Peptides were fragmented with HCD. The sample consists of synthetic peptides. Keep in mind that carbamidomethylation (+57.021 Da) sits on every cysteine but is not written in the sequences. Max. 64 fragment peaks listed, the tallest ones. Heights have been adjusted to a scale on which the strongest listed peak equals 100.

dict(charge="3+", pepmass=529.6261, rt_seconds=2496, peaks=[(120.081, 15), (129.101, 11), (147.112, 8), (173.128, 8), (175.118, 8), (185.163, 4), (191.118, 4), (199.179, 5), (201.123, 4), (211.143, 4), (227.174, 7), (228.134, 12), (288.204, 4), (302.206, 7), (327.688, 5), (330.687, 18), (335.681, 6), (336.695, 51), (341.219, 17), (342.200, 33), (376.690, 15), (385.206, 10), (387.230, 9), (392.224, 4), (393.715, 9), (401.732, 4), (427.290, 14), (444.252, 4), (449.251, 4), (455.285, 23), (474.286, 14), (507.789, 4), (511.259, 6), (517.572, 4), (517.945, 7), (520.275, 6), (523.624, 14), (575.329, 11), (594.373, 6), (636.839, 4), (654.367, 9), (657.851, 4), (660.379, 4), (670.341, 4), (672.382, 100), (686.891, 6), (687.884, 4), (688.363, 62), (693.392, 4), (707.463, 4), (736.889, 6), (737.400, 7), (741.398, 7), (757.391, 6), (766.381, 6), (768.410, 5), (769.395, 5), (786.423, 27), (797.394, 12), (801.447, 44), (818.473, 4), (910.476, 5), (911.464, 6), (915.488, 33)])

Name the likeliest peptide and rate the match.
STRETLLNPTWLR
Conf.: secure

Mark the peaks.
175.12,y1
199.18,int(LL-CO)
227.17,int(LL)
228.13,int(LN)
288.20,y2
327.69,y5-H2O²⁺
335.68,b6-H2O²⁺
336.70,y5²⁺
341.22,int(LLN)
385.21,y6-NH3²⁺
392.22,b7-H2O²⁺
393.72,y6²⁺
474.29,y3
523.62,p-H2O³⁺
575.33,y4
654.37,y5-H2O
672.38,y5
688.36,b6
768.41,y6-H2O
769.40,y6-NH3
786.42,y6
801.45,b7
915.49,b8

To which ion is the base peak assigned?
What appears at m/z 672.382 is y5, namely the last 5 residues (PTWLR), charge 1+.

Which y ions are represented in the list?
y1, y2, y3, y4, y5 and y6.

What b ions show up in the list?
b6, b7 and b8.